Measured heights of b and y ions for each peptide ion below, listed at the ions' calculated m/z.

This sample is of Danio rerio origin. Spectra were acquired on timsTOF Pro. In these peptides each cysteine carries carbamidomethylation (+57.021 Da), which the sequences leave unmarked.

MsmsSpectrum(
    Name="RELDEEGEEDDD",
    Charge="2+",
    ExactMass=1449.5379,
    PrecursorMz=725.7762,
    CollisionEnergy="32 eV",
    peakList=[(249.072,0.70,"y2"),(286.151,0.52,"b2"),(364.099,0.38,"y3"),(399.235,0.55,"b3"),(493.141,0.61,"y4"),(514.262,1.00,"b4"),(622.184,0.25,"y5"),(643.305,0.31,"b5"),(679.205,0.23,"y6"),(772.347,0.40,"b6"),(829.369,0.48,"b7"),(958.411,0.79,"b8"),(1087.454,0.61,"b9"),(1202.481,0.11,"b10")]
)

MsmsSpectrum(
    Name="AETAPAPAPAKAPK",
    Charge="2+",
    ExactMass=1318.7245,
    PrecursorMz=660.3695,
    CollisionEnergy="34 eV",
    peakList=[(244.166,0.13,"y2"),(302.135,0.20,"b3"),(315.203,0.11,"y3"),(373.172,0.07,"b4"),(443.298,0.11,"y4"),(470.225,0.09,"b5"),(514.335,0.09,"y5"),(541.262,0.10,"b6"),(611.388,0.27,"y6"),(638.314,0.02,"b7"),(682.425,0.12,"y7"),(709.352,0.08,"b8"),(779.477,0.44,"y8"),(850.515,0.22,"y9"),(877.441,0.06,"b10"),(947.567,1.00,"y10"),(1018.604,0.11,"y11"),(1076.573,0.05,"b12"),(1119.652,0.08,"y12")]
)

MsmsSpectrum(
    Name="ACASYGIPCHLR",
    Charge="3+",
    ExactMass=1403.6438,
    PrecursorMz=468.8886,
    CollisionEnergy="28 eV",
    peakList=[(288.203,0.33,"y2"),(341.676,0.18,"y5^2"),(398.218,0.09,"y6^2"),(425.262,0.40,"y3"),(426.729,0.36,"y7^2"),(585.293,0.37,"y4"),(587.295,0.26,"y10^2"),(682.345,1.00,"y5"),(795.429,0.15,"y6"),(852.451,0.83,"y7")]
)

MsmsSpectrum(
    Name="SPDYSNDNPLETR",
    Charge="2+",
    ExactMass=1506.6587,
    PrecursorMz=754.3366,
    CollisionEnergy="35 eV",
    peakList=[(276.167,0.27,"y2"),(300.119,0.44,"b3"),(405.209,0.37,"y3"),(463.182,0.66,"b4"),(518.293,0.37,"y4"),(550.214,0.28,"b5"),(615.346,1.00,"y5"),(664.257,0.32,"b6"),(729.389,0.40,"y6"),(779.284,0.22,"b7"),(844.416,0.29,"y7"),(893.327,0.18,"b8"),(958.459,0.40,"y8"),(1045.491,0.18,"y9"),(1208.554,0.20,"y10"),(1232.507,0.21,"b11"),(1323.581,0.08,"y11")]
)

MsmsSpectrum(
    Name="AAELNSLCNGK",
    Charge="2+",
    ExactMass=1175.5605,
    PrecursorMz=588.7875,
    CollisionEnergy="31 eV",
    peakList=[(272.124,0.28,"b3"),(318.177,0.10,"y3"),(385.208,0.27,"b4"),(478.208,0.47,"y4"),(499.251,0.09,"b5"),(586.283,0.06,"b6"),(591.292,0.43,"y5"),(678.324,1.00,"y6"),(699.367,0.06,"b7"),(792.367,0.63,"y7"),(859.398,0.03,"b8"),(905.451,0.43,"y8"),(1034.494,0.09,"y9")]
)

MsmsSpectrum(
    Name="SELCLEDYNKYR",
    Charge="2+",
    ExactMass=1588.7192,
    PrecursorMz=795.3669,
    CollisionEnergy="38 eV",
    peakList=[(217.082,0.36,"b2"),(330.166,0.97,"b3"),(338.182,0.62,"y2"),(466.277,0.89,"y3"),(490.197,0.35,"b4"),(580.320,0.83,"y4"),(603.281,0.59,"b5"),(743.383,0.88,"y5"),(847.350,1.00,"b7"),(858.410,0.82,"y6"),(987.453,0.71,"y7"),(1100.537,0.76,"y8"),(1260.568,0.59,"y9"),(1373.652,0.14,"y10")]
)

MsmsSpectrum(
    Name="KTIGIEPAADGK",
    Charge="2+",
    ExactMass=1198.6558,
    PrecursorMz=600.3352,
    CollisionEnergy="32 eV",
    peakList=[(204.134,0.24,"y2"),(319.161,0.25,"y3"),(343.234,0.17,"b3"),(390.198,0.21,"y4"),(400.255,0.13,"b4"),(461.235,0.12,"y5"),(513.340,0.27,"b5"),(558.288,1.00,"y6"),(642.382,0.21,"b6"),(687.331,0.32,"y7"),(739.435,0.05,"b7"),(800.415,0.13,"y8"),(810.472,0.05,"b8"),(857.436,0.54,"y9"),(881.509,0.05,"b9"),(970.520,0.20,"y10"),(996.536,0.09,"b10"),(1053.557,0.14,"b11"),(1071.568,0.15,"y11")]
)

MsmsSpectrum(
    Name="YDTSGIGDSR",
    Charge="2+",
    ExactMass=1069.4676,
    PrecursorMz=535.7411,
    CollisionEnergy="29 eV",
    peakList=[(262.151,0.83,"y2"),(279.098,0.82,"b2"),(377.178,0.24,"y3"),(380.145,0.30,"b3"),(434.199,0.79,"y4"),(467.177,0.44,"b4"),(524.199,0.60,"b5"),(547.283,0.90,"y5"),(604.305,1.00,"y6"),(637.283,0.17,"b6"),(691.337,0.67,"y7"),(792.385,0.90,"y8"),(907.412,0.74,"y9")]
)

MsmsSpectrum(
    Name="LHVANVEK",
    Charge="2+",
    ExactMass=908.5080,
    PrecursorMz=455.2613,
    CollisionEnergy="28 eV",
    peakList=[(251.150,1.00,"b2"),(350.219,0.57,"b3"),(375.224,0.24,"y3"),(421.256,0.58,"b4"),(489.267,0.32,"y4"),(535.299,0.07,"b5"),(560.304,0.10,"y5"),(634.367,0.32,"b6"),(659.372,0.62,"y6"),(763.410,0.09,"b7"),(796.431,0.07,"y7")]
)